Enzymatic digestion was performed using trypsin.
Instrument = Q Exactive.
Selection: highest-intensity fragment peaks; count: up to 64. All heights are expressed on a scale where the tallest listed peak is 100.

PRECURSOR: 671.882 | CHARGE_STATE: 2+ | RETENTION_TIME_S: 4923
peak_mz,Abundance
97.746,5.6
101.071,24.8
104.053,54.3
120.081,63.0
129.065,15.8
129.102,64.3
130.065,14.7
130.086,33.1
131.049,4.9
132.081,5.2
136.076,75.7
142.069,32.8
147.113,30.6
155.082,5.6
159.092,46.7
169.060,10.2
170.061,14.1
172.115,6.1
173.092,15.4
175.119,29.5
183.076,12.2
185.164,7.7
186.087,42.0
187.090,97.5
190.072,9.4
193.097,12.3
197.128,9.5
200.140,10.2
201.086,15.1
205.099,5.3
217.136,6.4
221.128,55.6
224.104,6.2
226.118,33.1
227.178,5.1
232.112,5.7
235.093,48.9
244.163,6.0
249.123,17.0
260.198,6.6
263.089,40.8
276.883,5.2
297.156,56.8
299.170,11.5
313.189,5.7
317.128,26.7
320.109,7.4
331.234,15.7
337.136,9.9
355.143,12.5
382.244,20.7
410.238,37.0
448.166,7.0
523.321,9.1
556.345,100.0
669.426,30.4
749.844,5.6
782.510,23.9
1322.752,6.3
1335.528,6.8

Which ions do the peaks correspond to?
101.071: Imm-Q, 104.053: Imm-M, 129.102: y1-18, 130.086: y1-17, 147.113: y1, 235.093: a2, 260.198: y2, 263.089: b2, 297.156: internal-PQA, 299.170: internal-GQI, 313.189: internal-QAL, 317.128: internal-MGQ, 320.109: b3, 331.234: y3, 410.238: internal-LPQA, 448.166: b4, 556.345: y5, 669.426: y6, 782.510: y7

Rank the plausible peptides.
MMGQIILPQALK (99%)

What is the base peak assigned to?
m/z 556.345 is due to y5, that is, the last 5 residues (PQALK), charge 1+.